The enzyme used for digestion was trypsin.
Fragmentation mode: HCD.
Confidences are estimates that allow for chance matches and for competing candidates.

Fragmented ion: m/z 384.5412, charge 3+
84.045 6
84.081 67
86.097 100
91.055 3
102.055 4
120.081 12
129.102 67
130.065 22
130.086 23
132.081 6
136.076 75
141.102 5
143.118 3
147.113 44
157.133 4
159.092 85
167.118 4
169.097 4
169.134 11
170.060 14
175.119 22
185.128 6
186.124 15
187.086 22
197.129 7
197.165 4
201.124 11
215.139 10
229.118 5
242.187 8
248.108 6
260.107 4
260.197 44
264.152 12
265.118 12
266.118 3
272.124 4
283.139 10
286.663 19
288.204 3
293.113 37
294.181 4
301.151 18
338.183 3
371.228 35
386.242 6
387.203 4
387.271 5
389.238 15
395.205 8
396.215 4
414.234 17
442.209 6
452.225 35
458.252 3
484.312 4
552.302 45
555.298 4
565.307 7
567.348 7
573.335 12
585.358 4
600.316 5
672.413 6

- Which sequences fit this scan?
  GKDLWYEIK (0.99)

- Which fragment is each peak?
  imm E-H2O	84.045
imm K-NH3	84.081
imm L/I	86.097
imm E	102.055
y1-H2O	129.102
y1-NH3	130.086
imm Y	136.076
y1	147.113
imm W	159.092
b2-NH3	169.097
b2	186.124
int(DL-CO)	201.124
int(DL)	229.118
y2-H2O	242.187
y2	260.197
int(YE-CO)	265.118
b3-H2O	283.139
int(YE)	293.113
b3	301.151
y3-H2O	371.228
a4	386.242
y3	389.238
b4	414.234
y4	552.302
b5	600.316

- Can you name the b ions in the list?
  b2, b3, b4 and b5.

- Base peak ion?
  m/z 86.097, ion imm L/I, the immonium ion of leucine or isoleucine.

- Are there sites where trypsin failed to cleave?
  1 in total, after K2.

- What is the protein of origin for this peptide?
  ABC transporter domain-containing protein (PANT1444_LOCUS4614, A0A7S0E6W2, Phaeocystis antarctica), residues 205 to 213.